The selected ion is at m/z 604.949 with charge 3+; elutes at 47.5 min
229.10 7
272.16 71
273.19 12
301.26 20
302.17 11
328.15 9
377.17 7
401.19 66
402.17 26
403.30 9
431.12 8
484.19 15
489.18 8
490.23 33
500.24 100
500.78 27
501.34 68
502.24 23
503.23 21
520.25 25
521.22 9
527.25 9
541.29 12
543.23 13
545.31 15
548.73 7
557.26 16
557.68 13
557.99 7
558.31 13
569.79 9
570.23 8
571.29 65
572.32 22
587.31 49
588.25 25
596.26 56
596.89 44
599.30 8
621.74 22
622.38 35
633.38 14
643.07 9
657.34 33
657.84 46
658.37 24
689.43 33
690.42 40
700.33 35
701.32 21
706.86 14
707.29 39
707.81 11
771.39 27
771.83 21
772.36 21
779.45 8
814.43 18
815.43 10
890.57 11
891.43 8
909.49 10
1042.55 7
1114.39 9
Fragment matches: a2 = 229.10, y2 = 272.16, y3 = 401.19, y4 = 500.24, b10++ = 557.26, b5 = 570.23, y5 = 571.29, y5 isotope = 572.32, b11++ = 621.74, y11++ = 622.38, b12++ = 657.34, y6 = 700.33, y6 isotope = 701.32, b13++ = 707.29, y7 = 771.39, b14++ = 771.83, b7 = 814.43, b7 isotope = 815.43, b9 = 1042.55
Assignment: KQPESDEPMAEAVEPR
Est. probability: 0.99
Formula: C75H121N21O29S; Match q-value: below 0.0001; Protein match: Uncharacterized protein (AB1Y20_020855, A0AB34JUR4); Residues: 15-30; Organism: Prymnesium parvum; Precursor neutral mass: 1811.825 Da

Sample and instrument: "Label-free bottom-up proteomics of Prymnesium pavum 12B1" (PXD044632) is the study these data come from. Taxonomy: Prymnesium parvum. Recorded for this sample: strain: 12B1; material: lyophilized cell pellet; extract: tryptic peptides (urea/SDS lysate). Protein digestion was performed with trypsin. Fragment spectra were generated by CID and measured on Orbitrap Fusion. Low-resolution MS/MS; allow 0.5 m/z on fragment masses.